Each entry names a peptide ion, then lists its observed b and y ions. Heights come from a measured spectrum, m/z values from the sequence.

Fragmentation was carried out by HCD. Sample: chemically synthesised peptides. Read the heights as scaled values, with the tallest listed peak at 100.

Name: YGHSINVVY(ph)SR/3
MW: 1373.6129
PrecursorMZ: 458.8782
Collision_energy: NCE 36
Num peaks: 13
175.119 33 y1
262.151 15 y2
302.628 3 y4 2+
336.659 2 b6 2+
358.151 13 b3
445.183 10 b4
505.181 100 y3
509.242 2 y8 2+
558.267 11 b5
604.249 73 y4
672.310 19 b6
703.317 12 y5
771.378 8 b7

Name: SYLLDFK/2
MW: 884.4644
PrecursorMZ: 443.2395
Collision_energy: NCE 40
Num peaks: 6
147.113 43 y1
251.103 22 b2
294.181 100 y2
409.208 30 y3
522.292 20 y4
635.376 20 y5

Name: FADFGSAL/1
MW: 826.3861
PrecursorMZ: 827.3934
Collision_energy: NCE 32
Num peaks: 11
132.102 2 y1
203.139 8 y2
219.113 26 b2
290.171 2 y3
334.140 100 b3
347.193 3 y4
481.208 5 b4
494.261 7 y5
538.230 11 b5
625.262 7 b6
696.299 6 b7

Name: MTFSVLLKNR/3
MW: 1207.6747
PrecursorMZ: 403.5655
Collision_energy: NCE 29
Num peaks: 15
175.119 17 y1
233.095 12 b2
265.674 5 y4 2+
289.162 21 y2
322.216 19 y5 2+
371.750 20 y6 2+
415.266 51 y7 2+
417.257 48 y3
488.801 42 y8 2+
530.341 88 y4
539.324 27 y9 2+
643.425 100 y5
742.493 39 y6
829.525 90 y7
976.594 2 y8

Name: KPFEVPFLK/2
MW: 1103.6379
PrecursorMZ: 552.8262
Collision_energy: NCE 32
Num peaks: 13
147.113 46 y1
226.155 12 b2
260.197 30 y2
349.697 12 b6 2+
488.779 63 y8 2+
504.318 89 y4
601.334 27 b5
603.386 32 y5
732.429 28 y6
845.456 46 b7
879.497 60 y7
958.540 27 b8
976.550 100 y8

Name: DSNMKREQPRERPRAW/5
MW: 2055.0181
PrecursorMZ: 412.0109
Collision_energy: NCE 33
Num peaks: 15
203.066 20 b2
205.097 10 y1
276.134 5 y2
343.198 15 y5 2+
356.533 10 y8 3+
399.220 60 y9 3+
407.720 15 y6 2+
432.235 20 y3
442.234 100 y10 3+
529.288 30 y4
534.297 10 y8 2+
536.966 40 y12 3+
580.646 65 y13 3+
598.326 5 y9 2+
618.660 25 y14 3+

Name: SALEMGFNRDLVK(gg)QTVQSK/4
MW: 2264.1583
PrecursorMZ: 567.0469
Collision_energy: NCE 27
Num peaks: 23
147.113 19 y1
159.076 72 b2
234.145 24 y2
272.160 17 b3
362.203 18 y3
401.203 16 b4
461.272 21 y4
466.762 26 y7 2+
562.320 51 y5
572.838 9 y9 2+
578.648 11 y14 3+
622.328 54 y15 3+
635.328 9 b16 3+
665.342 24 y16 3+
690.378 58 y6
703.037 38 y17 3+
765.423 21 y12 2+
838.958 23 y13 2+
867.468 92 y14 2+
932.516 34 y7
932.989 100 y15 2+
997.510 26 y16 2+
1031.584 10 y8

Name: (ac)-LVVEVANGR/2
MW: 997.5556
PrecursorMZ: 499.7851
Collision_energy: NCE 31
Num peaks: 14
175.119 7 y1
232.140 4 y2
255.170 69 b2
346.183 14 y3
354.239 26 b3
372.704 5 y7 2+
417.220 42 y4
422.238 1 y8 2+
483.281 15 b4
516.289 63 y5
582.350 3 b5
645.331 100 y6
744.400 63 y7
843.468 6 y8

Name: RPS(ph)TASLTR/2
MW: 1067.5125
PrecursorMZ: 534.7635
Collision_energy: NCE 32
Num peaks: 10
175.119 29 y1
254.161 100 b2
276.167 2 y2
389.251 2 y3
476.283 9 y4
547.320 8 y5
593.244 2 b5
648.367 28 y6
815.366 22 y7
912.419 2 y8

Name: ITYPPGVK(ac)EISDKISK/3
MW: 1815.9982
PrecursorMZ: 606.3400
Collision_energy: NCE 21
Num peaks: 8
215.139 25 b2
378.202 1 b3
623.356 1 y11 2+
671.882 15 y12 2+
720.409 100 y13 2+
801.940 95 y14 2+
852.464 27 y15 2+
1342.758 2 y12

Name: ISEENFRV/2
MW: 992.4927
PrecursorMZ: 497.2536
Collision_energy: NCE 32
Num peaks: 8
118.086 3 y1
201.123 11 b2
274.187 4 y2
421.256 5 y3
535.299 14 y4
664.341 23 y5
793.384 39 y6
880.416 100 y7

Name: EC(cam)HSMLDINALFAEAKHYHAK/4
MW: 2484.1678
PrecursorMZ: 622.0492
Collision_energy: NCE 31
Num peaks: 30
147.113 15 y1
218.150 15 y2
219.115 3 y5 3+
355.209 12 y3
427.139 6 b3
427.735 8 y7 2+
437.165 12 b7 2+
493.707 8 b8 2+
514.171 8 b4
518.272 4 y4
527.775 28 y9 2+
550.729 3 b9 2+
586.247 4 b10 2+
601.309 100 y10 2+
645.212 15 b5
655.331 33 y5
657.851 45 y11 2+
693.370 42 y12 2+
750.391 63 y13 2+
758.296 12 b6
783.426 15 y6
806.933 13 y14 2+
816.363 11 b14 2+
854.463 12 y7
864.447 14 y15 2+
873.323 73 b7
983.506 12 y8
986.407 13 b8
1054.543 15 y9
1201.611 11 y10

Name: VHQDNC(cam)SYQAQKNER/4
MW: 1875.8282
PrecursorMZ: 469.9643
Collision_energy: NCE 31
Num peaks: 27
175.119 10 y1
237.135 28 b2
240.614 1 b4 2+
273.653 4 y4 2+
297.635 24 b5 2+
304.162 4 y2
337.683 3 y5 2+
346.177 3 y8 3+
365.193 12 b3
373.201 26 y6 2+
377.650 6 b6 2+
418.204 22 y3
428.531 6 y10 3+
437.230 40 y7 2+
480.220 23 b4
518.762 100 y8 2+
546.299 26 y4
562.278 90 y9 2+
594.263 26 b5
642.294 21 y10 2+
674.358 20 y5
699.315 1 y11 2+
745.395 53 y6
754.294 5 b6
841.326 1 b7
873.454 15 y7
1036.517 3 y8

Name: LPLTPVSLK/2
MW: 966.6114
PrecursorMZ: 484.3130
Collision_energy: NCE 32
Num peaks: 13
147.113 12 y1
211.144 42 b2
260.197 4 y2
324.228 4 b3
347.229 17 y3
425.276 3 b4
427.771 100 y8 2+
446.297 2 y4
543.350 49 y5
644.398 60 y6
708.429 3 b7
757.482 45 y7
854.535 24 y8